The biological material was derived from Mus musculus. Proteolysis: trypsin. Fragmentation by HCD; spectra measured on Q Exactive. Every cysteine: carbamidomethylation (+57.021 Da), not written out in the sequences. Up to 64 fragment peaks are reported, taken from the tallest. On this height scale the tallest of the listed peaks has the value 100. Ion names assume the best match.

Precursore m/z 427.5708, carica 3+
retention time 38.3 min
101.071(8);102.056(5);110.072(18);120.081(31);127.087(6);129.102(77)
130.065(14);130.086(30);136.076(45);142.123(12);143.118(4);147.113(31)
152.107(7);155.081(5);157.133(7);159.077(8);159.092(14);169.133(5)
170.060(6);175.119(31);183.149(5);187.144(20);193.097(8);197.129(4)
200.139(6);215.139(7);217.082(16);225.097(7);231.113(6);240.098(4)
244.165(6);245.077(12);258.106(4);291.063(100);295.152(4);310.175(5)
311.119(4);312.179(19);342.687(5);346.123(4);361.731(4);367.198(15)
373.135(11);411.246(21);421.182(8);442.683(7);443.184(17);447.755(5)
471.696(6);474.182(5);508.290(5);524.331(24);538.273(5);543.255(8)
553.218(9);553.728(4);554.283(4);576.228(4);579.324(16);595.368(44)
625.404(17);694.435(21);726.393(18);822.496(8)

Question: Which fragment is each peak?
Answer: Imm-Q = 101.071, Imm-E = 102.056, Imm-H = 110.072, y1+ = 175.119, a2+ = 187.144, b2-H2O+ = 197.129, b2+ = 215.139, y2-NH3+ = 295.152, y2+ = 312.179, int TDE = 346.123, int DEQ = 373.135, y3+ = 411.246, int TDEQ = 474.182, y4+ = 524.331, y5+ = 595.368, y6+ = 694.435, y7+ = 822.496

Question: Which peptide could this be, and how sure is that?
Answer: LTDEQVALVHR [0.99]

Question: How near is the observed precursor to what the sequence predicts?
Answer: theoretical_mz=427.5701; error=+1.7 ppm.

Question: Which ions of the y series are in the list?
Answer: y1, y2, y3, y4, y5, y6 and y7.

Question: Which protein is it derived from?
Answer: Ribosome biogenesis protein BOP1 (Bop1, P97452), residues 182 to 192.